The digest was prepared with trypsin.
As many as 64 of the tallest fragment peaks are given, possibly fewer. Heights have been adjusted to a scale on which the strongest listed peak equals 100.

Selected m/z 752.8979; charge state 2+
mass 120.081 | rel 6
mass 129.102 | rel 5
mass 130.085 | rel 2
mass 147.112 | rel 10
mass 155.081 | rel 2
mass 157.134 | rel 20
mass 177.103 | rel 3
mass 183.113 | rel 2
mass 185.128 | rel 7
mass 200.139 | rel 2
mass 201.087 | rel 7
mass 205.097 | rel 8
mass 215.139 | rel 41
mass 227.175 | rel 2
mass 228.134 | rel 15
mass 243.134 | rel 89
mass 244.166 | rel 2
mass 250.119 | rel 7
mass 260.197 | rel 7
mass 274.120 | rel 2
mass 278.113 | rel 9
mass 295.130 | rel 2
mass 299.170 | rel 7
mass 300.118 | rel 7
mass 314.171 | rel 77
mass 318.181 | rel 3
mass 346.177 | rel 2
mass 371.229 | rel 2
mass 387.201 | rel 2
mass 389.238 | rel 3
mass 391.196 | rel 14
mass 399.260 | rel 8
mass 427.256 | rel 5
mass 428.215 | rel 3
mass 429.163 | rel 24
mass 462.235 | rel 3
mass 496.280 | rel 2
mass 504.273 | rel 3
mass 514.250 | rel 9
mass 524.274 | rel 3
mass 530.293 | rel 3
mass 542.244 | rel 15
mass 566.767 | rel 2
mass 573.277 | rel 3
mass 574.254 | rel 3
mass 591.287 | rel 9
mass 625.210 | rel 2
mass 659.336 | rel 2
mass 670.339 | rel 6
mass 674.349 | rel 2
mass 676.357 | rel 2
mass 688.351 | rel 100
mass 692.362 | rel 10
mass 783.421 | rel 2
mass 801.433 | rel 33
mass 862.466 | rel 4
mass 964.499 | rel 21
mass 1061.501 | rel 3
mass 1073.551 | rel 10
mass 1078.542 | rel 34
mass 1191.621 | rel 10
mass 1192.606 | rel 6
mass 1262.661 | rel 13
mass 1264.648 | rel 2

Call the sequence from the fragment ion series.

Precursor m/z 752.8979, charge 2+, neutral mass 1503.781 Da.

y ladder as read from the C-terminus, with water plus a proton (19.018) as the base:
y1 147.112: +128.094 = K
y2 260.197: +113.085 = L/I
y3 389.238: +129.041 = E
y? 688.351: +299.113 = an unread stretch
y? 801.433: +113.082 = L/I
y? 964.499: +163.066 = Y
y? 1078.542: +114.043 = N
y? 1191.621: +113.079 = L/I
y? 1262.661: +71.040 = A
Last y -> MH+ (whole peptide): 242.13 = a gap that could be E + L/I, or K + N

b-ion series, N-terminus onward, starting at 1.007 (a proton):
b2 243.134: +242.127 = a gap that could be E + L/I, or K + N
b3 314.171: +71.037 = A
b4 427.256: +113.085 = L/I

What the steps support is [242.127 Da]ALNYL[299.113 Da]ELK; they leave the rest open. L stands for leucine or isoleucine, which have the same mass.

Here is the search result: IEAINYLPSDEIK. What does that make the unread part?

IE accounts for the 242.127 gap (calc. 242.127).
PSD accounts for the 299.113 gap (calc. 299.112).
The whole peptide comes to 1503.782 Da, against 1503.781 measured.

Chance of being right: 0.99
Peak identities: y1-H2O (129.102), y1-NH3 (130.085), y1 (147.112), int. AI-CO (157.134), int. AI (185.128), int. IN-CO (200.139), int. EA (201.087), a2 (215.139), int. IN (228.134), b2 (243.134), int. NY-CO (250.119), y2 (260.197), int. NY (278.113), int. AIN (299.170), int. PSD (300.118), b3 (314.171), y3-H2O (371.229), y3 (389.238), int. INY (391.196), a4 (399.260), b4 (427.256), int. EAIN (428.215), int. PSDE (429.163), int. AINY (462.235), b5-NH3 (524.274), int. PSDEI (542.244), y6-H2O (670.339), y6 (688.351), y7-H2O (783.421), y7 (801.433), y8 (964.499), y9 (1078.542), y10 (1191.621), y11 (1262.661)